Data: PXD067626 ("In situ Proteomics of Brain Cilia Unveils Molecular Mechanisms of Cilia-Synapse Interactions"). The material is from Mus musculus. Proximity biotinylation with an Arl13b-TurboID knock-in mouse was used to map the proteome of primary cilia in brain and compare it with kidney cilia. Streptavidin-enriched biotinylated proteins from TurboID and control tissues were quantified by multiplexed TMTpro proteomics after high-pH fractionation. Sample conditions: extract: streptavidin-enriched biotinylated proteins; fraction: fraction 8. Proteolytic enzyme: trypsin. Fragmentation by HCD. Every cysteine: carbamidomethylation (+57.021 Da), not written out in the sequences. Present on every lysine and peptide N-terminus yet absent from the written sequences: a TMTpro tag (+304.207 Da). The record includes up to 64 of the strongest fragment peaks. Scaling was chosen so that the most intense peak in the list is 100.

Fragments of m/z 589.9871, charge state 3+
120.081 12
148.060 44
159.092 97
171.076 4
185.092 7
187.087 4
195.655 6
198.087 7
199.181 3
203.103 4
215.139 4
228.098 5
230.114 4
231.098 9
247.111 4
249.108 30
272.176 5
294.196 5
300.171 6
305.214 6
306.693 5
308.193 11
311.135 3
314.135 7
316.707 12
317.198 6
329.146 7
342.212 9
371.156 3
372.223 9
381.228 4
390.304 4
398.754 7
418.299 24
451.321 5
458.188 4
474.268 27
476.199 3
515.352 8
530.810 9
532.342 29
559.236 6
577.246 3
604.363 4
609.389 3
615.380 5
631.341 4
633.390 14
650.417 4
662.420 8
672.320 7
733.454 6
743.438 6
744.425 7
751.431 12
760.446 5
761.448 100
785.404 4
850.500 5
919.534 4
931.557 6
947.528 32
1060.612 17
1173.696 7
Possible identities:
  INTQWLLTSGTTE [99%]
Modified residues: only the fixed ones
Error: +1.1 ppm
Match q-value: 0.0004
Observed mass: 1766.939 Da
Specificity: one end was not made by the enzyme
Order not shown by the fragments: T8-T11
Annotated peaks:
mz,ion
761.448,b4
159.092,imm(W)
148.060,y1
947.528,b5
249.108,y2
532.342,b2
418.299,b1
1060.612,b6
633.390,b3
231.098,y2-H2O
185.092,internal-TT-H2O
1173.696,b7
744.425,b4-NH3
743.438,b4-H2O
733.454,a4
300.171,internal-WL
305.214,tag ion
272.176,internal-WL-CO
615.380,b3-H2O
230.114,internal-TQ
919.534,a5
203.103,internal-TT
215.139,internal-LT
390.304,a1
476.199,y5-H2O
577.246,y6-H2O